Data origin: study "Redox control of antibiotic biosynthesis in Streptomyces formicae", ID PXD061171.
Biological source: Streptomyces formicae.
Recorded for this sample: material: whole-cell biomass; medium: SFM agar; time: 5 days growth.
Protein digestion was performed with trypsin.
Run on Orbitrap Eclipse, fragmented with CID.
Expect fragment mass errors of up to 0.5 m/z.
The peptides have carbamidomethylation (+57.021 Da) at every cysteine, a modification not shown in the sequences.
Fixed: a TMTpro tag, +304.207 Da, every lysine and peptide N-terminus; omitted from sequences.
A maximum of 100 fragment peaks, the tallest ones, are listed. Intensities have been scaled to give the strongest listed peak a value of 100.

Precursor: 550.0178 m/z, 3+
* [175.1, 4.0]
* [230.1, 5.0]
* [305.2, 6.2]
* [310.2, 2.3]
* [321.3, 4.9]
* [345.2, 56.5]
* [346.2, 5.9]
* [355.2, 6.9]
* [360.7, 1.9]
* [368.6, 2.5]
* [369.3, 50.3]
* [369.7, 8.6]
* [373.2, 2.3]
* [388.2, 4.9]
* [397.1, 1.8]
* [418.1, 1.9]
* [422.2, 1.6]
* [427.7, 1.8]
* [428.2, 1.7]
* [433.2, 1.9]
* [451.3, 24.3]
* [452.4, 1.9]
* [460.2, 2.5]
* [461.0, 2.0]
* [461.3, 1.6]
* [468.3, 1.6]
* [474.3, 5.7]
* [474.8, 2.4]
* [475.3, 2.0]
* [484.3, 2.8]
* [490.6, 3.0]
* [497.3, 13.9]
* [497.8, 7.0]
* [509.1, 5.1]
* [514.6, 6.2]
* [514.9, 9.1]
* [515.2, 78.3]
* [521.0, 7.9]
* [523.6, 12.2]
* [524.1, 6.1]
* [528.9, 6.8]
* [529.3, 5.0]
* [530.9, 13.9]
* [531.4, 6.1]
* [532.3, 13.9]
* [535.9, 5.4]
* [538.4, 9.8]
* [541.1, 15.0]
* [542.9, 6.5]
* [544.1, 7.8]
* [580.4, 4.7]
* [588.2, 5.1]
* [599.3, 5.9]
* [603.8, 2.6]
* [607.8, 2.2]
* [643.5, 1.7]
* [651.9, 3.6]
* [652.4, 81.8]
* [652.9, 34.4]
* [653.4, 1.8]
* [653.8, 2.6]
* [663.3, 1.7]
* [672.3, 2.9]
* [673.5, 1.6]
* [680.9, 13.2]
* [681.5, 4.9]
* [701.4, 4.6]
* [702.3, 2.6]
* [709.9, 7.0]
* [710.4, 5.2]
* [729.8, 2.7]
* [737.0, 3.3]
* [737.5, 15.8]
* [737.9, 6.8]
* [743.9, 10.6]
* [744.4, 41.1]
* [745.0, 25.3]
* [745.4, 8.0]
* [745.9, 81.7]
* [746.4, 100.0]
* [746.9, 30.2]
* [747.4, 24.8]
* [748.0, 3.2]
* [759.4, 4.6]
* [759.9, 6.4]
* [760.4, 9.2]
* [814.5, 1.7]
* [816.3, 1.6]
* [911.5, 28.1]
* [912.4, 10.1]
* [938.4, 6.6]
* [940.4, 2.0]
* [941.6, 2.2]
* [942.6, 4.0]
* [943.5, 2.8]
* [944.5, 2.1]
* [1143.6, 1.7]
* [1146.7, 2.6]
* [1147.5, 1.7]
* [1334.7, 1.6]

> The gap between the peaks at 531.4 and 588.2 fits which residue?
They sit 56.8 apart, and that matches glycine (G) (residue mass 57.0).

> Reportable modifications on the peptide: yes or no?
No modification to report.

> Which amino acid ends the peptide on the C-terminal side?
R, arginine.

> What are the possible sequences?
KPLLGADGIR
Reliability: very high, 99%

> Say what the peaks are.
175.1 [y1], 345.2 [y3], 460.2 [y4], 531.4 [y5], 588.2 [y6], 701.4 [y7], 911.5 [y9], 369.3 [b1 2+], 530.9 [b4 2+], 652.4 [b7 2+], 680.9 [b8 2+], 737.5 [b1 or b9 2+], 702.3 [y7 iso1], 912.4 [y9 iso1]

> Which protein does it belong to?
Polysaccharide deacetylase (KY5_2858, A0A291Q8M9), residues 132 to 141.